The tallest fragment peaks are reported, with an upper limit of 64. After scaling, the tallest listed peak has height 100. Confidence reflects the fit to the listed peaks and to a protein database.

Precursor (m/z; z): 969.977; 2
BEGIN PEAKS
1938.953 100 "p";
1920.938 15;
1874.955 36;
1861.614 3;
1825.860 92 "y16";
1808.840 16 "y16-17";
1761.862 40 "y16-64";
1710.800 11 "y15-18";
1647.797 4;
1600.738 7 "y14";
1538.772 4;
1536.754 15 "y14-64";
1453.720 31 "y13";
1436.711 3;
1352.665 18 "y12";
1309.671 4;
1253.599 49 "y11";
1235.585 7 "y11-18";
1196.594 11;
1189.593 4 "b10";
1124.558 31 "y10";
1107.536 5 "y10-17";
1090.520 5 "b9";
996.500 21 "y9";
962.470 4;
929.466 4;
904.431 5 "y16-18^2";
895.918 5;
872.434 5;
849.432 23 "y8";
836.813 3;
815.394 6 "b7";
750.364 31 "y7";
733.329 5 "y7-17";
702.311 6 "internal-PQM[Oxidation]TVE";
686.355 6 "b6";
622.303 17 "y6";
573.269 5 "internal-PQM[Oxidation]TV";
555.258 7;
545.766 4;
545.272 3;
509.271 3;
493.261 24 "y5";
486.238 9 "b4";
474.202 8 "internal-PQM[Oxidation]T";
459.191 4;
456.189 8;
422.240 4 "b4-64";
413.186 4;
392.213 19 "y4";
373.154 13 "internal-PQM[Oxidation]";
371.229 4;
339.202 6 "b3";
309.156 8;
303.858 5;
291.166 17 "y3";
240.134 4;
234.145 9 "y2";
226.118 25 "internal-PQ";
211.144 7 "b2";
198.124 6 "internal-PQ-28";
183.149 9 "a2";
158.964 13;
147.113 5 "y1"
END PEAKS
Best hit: IPQM[Oxidation]TVEQFVQETTGSK - high, 99%
Monoisotopic mass: 1937.9404 Da; Bonds covered: 16 of 16; Neutral mass: 1937.939 Da; Order taken from the database: none

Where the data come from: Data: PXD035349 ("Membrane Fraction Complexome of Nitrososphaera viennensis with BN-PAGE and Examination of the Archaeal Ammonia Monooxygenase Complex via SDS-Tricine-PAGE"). The sample analysed here came from Nitrososphaera viennensis EN76. The sample: strain: EN76; material: membrane fraction; medium: freshwater medium with ammonium chloride and pyruvate; setting: continuous bioreactor culture; extract: n-dodecyl-beta-D-maltoside solubilised membrane proteins, gel bands. Proteolytic enzyme: trypsin. The mass spectrometer was Q Exactive HF. Fragment peaks have been charge-reduced to 1+ wherever their charge could be determined.